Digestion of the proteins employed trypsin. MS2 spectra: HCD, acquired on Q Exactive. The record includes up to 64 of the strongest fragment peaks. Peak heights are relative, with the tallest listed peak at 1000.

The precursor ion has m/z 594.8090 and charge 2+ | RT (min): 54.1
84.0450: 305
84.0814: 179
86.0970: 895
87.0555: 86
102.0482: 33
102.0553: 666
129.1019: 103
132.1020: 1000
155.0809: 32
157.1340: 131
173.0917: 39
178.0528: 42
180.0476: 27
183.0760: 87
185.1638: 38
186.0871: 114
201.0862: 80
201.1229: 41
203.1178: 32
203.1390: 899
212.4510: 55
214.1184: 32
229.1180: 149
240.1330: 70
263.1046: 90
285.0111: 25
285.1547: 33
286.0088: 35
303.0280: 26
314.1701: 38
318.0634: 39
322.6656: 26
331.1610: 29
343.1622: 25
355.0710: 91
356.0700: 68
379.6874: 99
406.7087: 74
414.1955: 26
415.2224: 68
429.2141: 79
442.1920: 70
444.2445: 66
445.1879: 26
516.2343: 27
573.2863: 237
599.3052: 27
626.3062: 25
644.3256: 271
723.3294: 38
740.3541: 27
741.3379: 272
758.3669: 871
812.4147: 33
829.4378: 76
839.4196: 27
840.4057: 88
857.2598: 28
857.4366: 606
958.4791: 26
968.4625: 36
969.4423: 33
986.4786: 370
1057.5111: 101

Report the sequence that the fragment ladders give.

The precursor ion (m/z 594.8090, charge 2+) has a neutral mass of 1187.603 Da.

Reading from the N-terminal end, the b series starts at a proton (1.007):
b? 331.1610: +330.1537 = unidentified residues
b? 444.2445: +113.0835 = L/I
b? 573.2863: +129.0418 = E
b? 644.3256: +71.0393 = A
b? 758.3669: +114.0413 = N
b? 857.4366: +99.0697 = V
b? 986.4786: +129.0420 = E
b? 1057.5111: +71.0325 = A
Remainder from the last b ion to MH+ minus water: 113.09 = L/I

What the steps support is [gap 330.1537]LEANVEAL; they leave the rest open. Any L could be I.

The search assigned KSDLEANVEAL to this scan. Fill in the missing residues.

Gap 330.1537 -> KSD (330.154)
Calculated mass 1187.603 Da; observed 1187.603 Da.

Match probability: 0.99
Annotation:
132.1020,y1
203.1390,y2
86.0970,imm(L/I)
758.3669,b7
102.0553,imm(E)
857.4366,b8
986.4786,b9
84.0450,imm(E-H2O)
741.3379,b7-NH3
644.3256,b6
573.2863,b5
84.0814,imm(K-NH3)
229.1180,internal DL
186.0871,internal AN
1057.5111,b10
379.6874,b7 2+
840.4057,b8-NH3
183.0760,internal EA-H2O
87.0555,imm(N)
201.0862,internal EA
829.4378,a8
444.2445,b4
201.1229,internal DL-CO
173.0917,internal EA-CO
314.1701,y3-H2O
968.4625,b9-H2O
285.1547,internal ANV
214.1184,internal NV
331.1610,b3
839.4196,b8-H2O
599.3052,y6-NH3
740.3541,b7-H2O
414.1955,internal EANV
958.4791,a9
322.6656,b6 2+
343.1622,internal NVE